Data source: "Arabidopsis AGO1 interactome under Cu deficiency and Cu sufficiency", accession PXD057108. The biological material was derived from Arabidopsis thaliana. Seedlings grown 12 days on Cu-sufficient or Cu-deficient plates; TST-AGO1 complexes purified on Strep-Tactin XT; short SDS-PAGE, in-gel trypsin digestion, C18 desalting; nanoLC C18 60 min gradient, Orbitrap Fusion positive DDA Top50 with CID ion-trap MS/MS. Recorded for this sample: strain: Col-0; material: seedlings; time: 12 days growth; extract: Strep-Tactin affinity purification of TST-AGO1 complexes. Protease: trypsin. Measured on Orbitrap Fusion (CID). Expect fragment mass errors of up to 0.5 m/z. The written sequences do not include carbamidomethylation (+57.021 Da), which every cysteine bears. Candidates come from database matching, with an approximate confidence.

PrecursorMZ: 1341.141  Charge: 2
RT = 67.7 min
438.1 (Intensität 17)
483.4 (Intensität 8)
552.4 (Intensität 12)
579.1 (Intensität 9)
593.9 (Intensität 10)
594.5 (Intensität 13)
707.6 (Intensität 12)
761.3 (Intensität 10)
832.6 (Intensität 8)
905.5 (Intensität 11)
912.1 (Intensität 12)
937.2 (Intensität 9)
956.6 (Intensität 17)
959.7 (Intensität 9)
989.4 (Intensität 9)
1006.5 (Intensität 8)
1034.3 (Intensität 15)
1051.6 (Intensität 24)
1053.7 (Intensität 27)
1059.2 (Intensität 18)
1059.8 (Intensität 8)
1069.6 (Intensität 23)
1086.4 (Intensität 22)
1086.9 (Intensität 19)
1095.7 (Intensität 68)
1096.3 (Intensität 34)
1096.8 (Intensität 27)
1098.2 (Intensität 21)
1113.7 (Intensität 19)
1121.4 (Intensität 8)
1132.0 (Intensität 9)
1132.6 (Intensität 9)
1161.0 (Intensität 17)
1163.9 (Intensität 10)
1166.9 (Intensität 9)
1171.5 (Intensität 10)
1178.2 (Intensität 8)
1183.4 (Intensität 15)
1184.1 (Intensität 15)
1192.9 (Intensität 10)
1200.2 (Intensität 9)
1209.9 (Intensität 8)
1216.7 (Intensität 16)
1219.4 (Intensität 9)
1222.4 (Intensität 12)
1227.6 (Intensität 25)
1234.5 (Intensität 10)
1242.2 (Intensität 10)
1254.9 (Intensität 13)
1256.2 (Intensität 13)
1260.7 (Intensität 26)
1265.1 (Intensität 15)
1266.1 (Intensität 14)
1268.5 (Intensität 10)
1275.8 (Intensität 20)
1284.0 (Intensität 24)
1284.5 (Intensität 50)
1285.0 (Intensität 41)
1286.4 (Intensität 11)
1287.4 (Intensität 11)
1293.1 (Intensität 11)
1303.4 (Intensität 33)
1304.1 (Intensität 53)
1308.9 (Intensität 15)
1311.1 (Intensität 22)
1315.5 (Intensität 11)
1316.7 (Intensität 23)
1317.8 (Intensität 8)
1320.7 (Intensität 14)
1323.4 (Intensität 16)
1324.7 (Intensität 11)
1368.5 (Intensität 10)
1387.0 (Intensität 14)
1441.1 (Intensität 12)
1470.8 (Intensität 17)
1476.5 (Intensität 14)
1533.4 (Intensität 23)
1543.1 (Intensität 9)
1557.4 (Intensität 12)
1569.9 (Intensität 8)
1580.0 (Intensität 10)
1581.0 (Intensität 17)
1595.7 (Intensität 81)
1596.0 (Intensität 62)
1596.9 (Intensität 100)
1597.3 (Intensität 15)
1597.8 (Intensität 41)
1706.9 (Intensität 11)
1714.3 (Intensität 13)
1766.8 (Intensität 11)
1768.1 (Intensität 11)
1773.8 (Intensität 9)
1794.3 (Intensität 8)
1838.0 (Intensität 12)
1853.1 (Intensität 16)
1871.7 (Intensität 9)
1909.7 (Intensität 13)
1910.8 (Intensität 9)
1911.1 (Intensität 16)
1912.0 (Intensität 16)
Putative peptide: NMAGGNLNGSGLPSNSDPFGSLVGFGSK [0.90]
Modifications: none
Matched peaks:
y(6)	594.5
y(7)	707.6
b(11)-NH3	956.6
b(12)-NH3	1069.6
b(12)	1086.4
y(11)	1095.7
y(25)++ or b(13)	1183.4
y(27)++	1284.5
y(16)	1595.7
y(19)	1853.1